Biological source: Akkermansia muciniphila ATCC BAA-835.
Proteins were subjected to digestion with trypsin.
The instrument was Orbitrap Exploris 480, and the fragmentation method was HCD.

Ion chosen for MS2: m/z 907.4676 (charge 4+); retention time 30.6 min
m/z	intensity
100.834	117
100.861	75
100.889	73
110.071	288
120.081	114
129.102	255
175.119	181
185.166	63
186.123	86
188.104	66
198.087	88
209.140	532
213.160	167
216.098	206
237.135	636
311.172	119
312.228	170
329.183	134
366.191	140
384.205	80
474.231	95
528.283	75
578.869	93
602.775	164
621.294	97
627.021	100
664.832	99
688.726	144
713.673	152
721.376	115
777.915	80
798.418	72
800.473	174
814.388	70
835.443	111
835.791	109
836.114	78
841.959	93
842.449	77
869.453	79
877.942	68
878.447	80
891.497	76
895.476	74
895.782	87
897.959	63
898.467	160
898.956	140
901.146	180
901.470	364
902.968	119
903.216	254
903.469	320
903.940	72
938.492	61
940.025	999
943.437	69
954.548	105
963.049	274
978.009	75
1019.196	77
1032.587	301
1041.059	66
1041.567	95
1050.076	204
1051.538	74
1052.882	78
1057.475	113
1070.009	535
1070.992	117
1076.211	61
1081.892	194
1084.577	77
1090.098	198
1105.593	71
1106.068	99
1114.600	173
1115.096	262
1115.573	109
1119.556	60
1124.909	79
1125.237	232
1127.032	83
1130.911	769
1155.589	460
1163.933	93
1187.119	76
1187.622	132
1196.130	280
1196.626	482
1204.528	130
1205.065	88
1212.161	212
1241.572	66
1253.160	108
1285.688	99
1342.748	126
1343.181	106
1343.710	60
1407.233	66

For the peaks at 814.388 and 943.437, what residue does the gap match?
A residue mass of 129.043, that of glutamate (E), matches the observed gap of 129.049.

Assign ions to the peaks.
175.12 = y1, 186.12 = y3^2, 528.28 = y8^2, 664.83 = y11^2, 721.38 = y12^2, 777.92 = y13^2, 841.96 = y14^2, 891.50 = y15^2, 940.03 = y16^2, 627.02 = y16^3, 1032.59 = y18^2, 688.73 = y18^3, 1090.10 = y19^2, 1212.16 = y21^2, 1285.69 = y22^2, 895.48 = y23^3, 1407.23 = y24^2, 938.49 = y24^3, 1019.20 = y26^3, 1052.88 = y27^3, 1081.89 = y28^3, 1130.91 = y29^3, 1163.93 = y30^3, 237.14 = b2, 384.21 = b3, 814.39 = b7, 943.44 = b8, 1057.48 = b9, 1204.53 = b10, 602.78 = b10^2, 366.19 = b3-H2O, 1343.18 = b24-H2O^2, 209.14 = a2, 902.97 = p-H2O^4, 903.22 = p-NH3^4, 188.10 = TN-CO internal, 198.09 = TN-H2O internal, 216.10 = TN internal, 110.07 = imm(H), 120.08 = imm(F), 903.47 = p-NH3^4 isotope

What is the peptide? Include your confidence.
HVFSTNQENFLMDGKPVKIISGEMHYPRVPR
Reliability: firm, 99%

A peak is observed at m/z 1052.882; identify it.
Peak m/z 1052.882 -> y27^3: the last 27 residues (TNQENFLMDGKPVKIISGEMHYPRVPR), charge 3+.

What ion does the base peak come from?
The ion observed at m/z 940.025 is y16^2. It represents the last 16 residues (PVKIISGEMHYPRVPR), charge 2+.